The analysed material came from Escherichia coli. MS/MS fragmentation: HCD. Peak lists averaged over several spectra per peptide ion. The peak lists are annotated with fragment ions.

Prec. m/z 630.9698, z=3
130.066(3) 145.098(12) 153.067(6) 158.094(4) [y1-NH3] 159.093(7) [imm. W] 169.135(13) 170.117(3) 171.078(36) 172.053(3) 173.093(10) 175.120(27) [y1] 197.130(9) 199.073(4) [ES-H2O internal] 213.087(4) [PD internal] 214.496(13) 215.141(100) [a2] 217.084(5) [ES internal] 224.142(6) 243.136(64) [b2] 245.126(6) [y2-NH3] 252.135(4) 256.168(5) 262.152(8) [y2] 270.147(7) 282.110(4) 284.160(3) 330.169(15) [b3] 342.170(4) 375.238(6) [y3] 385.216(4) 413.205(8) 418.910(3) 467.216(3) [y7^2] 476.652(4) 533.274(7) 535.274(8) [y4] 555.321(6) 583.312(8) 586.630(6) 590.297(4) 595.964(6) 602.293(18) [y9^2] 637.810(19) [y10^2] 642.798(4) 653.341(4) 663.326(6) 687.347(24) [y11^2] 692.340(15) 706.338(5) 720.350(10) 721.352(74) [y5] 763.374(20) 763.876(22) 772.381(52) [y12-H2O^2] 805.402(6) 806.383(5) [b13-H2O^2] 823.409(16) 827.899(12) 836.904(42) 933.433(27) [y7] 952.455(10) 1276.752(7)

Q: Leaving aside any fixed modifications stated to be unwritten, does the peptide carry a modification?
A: Yes. To report: carbamidomethylation on M4 and carbamidomethylation on C12.

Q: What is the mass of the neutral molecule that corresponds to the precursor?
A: It comes to 1889.888 Da, via (m/z − 1.00728) × 3.

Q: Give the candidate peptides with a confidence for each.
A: IESM(+57.02)VANRPDWC(+57.02)ISR
Certainty: 98%

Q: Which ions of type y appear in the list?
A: y1, y2, y3, y4, y5, y7, y9, y10 and y11.

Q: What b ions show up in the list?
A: b2 and b3.

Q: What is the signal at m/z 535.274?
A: The ion at m/z 535.274 is y4, corresponding to the last 4 residues (CISR), charge 1+.